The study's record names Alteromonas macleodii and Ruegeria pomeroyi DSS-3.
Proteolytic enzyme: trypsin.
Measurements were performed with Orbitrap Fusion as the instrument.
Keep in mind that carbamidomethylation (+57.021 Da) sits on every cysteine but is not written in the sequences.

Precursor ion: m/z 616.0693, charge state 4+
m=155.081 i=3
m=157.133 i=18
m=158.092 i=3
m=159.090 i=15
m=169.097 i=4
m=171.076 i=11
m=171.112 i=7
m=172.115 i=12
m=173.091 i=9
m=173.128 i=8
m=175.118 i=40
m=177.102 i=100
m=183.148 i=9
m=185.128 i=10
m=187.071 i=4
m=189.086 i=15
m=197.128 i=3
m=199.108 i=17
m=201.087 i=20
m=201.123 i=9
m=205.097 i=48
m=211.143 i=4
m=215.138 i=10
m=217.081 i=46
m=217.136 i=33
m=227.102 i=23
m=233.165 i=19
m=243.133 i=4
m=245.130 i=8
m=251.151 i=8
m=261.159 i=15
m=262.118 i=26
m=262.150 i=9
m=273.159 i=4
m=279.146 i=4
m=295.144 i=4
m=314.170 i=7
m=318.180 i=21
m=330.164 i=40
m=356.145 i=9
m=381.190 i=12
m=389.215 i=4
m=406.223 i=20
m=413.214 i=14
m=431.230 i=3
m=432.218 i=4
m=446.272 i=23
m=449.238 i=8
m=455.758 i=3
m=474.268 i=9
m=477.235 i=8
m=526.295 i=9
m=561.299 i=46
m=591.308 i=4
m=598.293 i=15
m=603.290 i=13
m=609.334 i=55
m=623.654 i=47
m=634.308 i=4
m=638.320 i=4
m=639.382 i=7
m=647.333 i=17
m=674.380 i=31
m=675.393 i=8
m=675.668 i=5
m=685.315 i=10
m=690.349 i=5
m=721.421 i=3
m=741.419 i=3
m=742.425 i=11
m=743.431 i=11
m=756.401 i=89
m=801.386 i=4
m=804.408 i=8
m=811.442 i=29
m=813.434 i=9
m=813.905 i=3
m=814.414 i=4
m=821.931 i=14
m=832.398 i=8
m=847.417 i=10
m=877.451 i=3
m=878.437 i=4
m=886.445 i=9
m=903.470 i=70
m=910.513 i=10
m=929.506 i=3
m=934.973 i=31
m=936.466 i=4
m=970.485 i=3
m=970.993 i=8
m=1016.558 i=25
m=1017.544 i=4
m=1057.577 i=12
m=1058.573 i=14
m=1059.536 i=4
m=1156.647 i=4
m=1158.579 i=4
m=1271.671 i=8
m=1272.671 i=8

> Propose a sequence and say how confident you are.
GFGFIAPEEGGKDVFVHISAVER
Match confidence: almost certain, 99%
Also possible: none in contention

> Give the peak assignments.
{"177.102": "a2", "205.097": "b2", "623.654": "y17 3+", "561.299": "y5", "175.118": "y1", "674.380": "y6", "934.973": "y17 2+", "811.442": "y7", "262.118": "b3", "318.180": "int(GFI)", "406.223": "y7 2+", "647.333": "y18 3+", "821.931": "y15 2+", "1058.573": "y9 13C", "1057.577": "y9", "910.513": "y8", "356.145": "int(PEE)", "886.445": "y16 2+", "474.268": "y4", "1272.671": "y11 13C", "1271.671": "y11", "1156.647": "y10", "591.308": "y16 3+", "801.386": "b8-H2O", "389.215": "int(GFIA)", "455.758": "y8 2+", "158.092": "y1-NH3", "877.451": "y16-H2O 2+", "970.485": "y18 2+"}

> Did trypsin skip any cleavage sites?
1, after K12.